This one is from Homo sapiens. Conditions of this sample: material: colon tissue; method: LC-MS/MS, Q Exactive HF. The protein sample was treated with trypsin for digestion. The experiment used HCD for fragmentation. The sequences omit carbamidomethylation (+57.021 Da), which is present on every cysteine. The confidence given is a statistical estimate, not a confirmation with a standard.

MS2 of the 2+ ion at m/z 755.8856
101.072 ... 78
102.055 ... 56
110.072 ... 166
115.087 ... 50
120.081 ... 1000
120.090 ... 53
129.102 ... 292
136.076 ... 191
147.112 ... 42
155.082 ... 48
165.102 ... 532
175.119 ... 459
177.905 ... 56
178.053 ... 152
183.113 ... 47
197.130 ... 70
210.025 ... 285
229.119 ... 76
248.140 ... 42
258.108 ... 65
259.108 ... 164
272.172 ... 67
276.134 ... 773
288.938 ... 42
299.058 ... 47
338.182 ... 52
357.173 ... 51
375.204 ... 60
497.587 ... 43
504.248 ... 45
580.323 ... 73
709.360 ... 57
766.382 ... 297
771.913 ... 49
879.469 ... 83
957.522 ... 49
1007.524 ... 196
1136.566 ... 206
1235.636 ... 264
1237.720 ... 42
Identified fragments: 101.072 = imm. Q, 102.055 = imm. E, 120.081 = imm. F, 136.076 = imm. Y, 175.119 = y1, 229.119 = VE internal, 248.140 = a2, 258.108 = EQ internal, 259.108 = b2-NH3, 276.134 = b2, 338.182 = y2, 375.204 = b3, 504.248 = b4, 580.323 = y4, 709.360 = y5, 766.382 = y6, 879.469 = y7, 1007.524 = y8, 1136.566 = y9, 1235.636 = y10
Top hit: FQVEQIGENKYR [99%]
PTMs: none; Chemical formula: C67H103N19O21; Error: -0.6 ppm; Explained intensity: 66%; Bond coverage: 9 of 11; Protein match: Microtubule-actin cross-linking factor 1, isoforms 6/7 (MACF1, O94854); Observed mass: 1509.757 Da; Order taken from the database: F1-Q2, N9-K10